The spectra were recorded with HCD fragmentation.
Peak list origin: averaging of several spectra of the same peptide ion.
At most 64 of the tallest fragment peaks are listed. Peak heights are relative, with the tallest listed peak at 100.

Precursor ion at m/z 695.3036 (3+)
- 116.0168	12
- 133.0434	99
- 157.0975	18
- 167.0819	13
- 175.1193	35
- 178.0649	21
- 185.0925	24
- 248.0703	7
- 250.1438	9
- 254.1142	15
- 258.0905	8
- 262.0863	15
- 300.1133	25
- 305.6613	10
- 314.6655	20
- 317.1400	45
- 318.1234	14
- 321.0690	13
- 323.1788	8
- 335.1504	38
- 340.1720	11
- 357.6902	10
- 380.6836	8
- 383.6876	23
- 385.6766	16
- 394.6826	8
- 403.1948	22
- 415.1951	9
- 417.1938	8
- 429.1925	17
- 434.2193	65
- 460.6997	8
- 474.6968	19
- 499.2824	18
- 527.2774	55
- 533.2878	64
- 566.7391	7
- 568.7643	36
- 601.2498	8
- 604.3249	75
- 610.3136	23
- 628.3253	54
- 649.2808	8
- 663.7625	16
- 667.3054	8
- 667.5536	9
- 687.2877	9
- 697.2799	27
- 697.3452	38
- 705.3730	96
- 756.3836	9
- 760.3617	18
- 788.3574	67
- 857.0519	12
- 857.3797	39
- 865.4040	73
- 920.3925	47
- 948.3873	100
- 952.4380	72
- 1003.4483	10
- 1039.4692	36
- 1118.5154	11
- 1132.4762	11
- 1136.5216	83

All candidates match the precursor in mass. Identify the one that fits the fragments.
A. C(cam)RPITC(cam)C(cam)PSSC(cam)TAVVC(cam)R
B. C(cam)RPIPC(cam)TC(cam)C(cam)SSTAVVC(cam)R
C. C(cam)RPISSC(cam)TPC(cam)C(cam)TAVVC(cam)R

Candidate A.

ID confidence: confident, 99%
Ion assignments:
  175.1193 y1
  335.1504 y2
  434.2193 y3
  533.2878 y4
  604.3249 y5
  705.3730 y6
  865.4040 y7
  952.4380 y8
  1039.4692 y9
  1136.5216 y10
  568.7643 y10(2+)
  317.1400 b2
  527.2774 b4
  628.3253 b5
  314.6655 b5(2+)
  788.3574 b6
  394.6826 b6(2+)
  948.3873 b7
  474.6968 b7(2+)
  1132.4762 b9
  566.7391 b9(2+)
  318.1234 y2-NH3
  417.1938 y3-NH3
  1118.5154 y10-H2O
  300.1133 b2-NH3
  610.3136 b5-H2O
  305.6613 b5-H2O(2+)
  385.6766 b6-H2O(2+)
  601.2498 b10-H2O(2+)
  133.0434 a1
  499.2824 a4
  760.3617 a6
  920.3925 a7
  157.0975 internal-PS-CO
  167.0819 internal-PS-H2O
  185.0925 internal-PS
  248.0703 internal-SC(cam)
  258.0905 internal-C(cam)P
  262.0863 internal-TC(cam)
  321.0690 internal-C(cam)C(cam)